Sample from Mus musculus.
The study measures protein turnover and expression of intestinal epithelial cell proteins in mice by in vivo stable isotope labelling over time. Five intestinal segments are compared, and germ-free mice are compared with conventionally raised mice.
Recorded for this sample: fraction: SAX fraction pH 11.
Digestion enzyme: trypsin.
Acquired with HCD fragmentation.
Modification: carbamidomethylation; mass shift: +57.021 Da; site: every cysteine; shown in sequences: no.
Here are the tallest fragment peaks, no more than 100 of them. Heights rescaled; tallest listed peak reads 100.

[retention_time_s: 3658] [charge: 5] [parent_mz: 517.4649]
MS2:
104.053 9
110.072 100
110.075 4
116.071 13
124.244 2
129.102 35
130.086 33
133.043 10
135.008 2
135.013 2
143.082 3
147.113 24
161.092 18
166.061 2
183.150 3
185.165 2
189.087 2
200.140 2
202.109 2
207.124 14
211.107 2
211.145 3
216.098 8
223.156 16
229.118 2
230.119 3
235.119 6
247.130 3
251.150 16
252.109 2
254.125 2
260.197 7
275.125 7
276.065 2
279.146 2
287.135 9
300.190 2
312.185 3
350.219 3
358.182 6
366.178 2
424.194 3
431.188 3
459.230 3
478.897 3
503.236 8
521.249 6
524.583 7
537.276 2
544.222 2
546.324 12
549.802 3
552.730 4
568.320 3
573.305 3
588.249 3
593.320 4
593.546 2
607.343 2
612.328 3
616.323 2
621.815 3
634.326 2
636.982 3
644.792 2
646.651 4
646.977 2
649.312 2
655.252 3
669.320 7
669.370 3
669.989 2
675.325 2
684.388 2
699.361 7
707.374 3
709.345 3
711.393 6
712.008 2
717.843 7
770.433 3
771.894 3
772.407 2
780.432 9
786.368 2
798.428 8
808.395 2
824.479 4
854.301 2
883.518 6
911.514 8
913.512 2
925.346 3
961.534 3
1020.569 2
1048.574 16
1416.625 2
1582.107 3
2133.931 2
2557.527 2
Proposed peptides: {"TSNRPLMVIHHLDECPHSQALK": "90%"}
PTMs: only the fixed ones; Precursor error: +1.4 ppm; Intensity explained: 53%; Protein match: Anterior gradient protein 2 homolog (Agr2, O88312); Protein positions: 67-88; Stretches of unproven order: T1-S2, N3-R4, P5-L6, M7-I9, L12-C15, P16-H17, S18-A20
Interpreted peaks:
110.07 imm(H)
129.10 y1-H2O
130.09 y1-NH3
147.11 y1
161.09 a2
546.32 y5
133.04 imm(C(cam))
780.43 y7
287.14 int. SQA
104.05 imm(M)
503.24 int. HHLD
717.84 y12(2+)
260.20 y2
524.58 y13(3+)
521.25 int. PHSQA
358.18 int. SNR
424.19 int. HSQA
350.22 int. VIH
478.90 y12(3+)
459.23 b4
230.12 b4(2+)
669.37 b6
786.37 y13(2+)
366.18 int. HLD
189.09 b2
634.33 int. PHSQAL
649.31 y11(2+)